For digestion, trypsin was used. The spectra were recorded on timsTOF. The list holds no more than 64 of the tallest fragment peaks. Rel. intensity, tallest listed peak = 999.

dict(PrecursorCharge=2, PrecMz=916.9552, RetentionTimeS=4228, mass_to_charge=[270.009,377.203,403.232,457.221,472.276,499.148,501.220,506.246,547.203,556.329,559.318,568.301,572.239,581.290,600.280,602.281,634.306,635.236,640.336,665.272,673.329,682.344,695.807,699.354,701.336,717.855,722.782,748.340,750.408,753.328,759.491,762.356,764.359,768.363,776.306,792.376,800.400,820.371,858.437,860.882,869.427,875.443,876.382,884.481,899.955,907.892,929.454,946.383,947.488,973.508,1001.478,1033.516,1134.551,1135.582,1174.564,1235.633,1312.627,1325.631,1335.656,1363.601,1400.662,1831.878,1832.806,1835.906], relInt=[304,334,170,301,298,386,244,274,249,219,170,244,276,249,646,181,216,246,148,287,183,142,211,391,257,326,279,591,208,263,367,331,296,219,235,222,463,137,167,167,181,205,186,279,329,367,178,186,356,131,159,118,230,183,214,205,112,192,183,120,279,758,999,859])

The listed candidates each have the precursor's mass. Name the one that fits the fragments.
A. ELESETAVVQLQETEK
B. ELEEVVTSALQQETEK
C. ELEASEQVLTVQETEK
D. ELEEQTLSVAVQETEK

Candidate B: ELEEVVTSALQQETEK. Ion matches (b and y): 4 for A, 11 for B, 4 for C and 4 for D.

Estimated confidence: almost certain, 98%
Explained peaks: y(3) +TEK 377.203 | y(4) +E 506.246 | y(5) +Q 634.306 | y(6) +Q 762.356 | y(7) +L 875.443 | y(9) +SA 1033.516 | y(10) +T 1134.551 | b(4) 501.220 | b(5) +V 600.280 | b(6) +V 699.354 | b(7) +T 800.400 | y(7)-17 858.437 | y(8)-17 929.454 | b(8)-18 869.427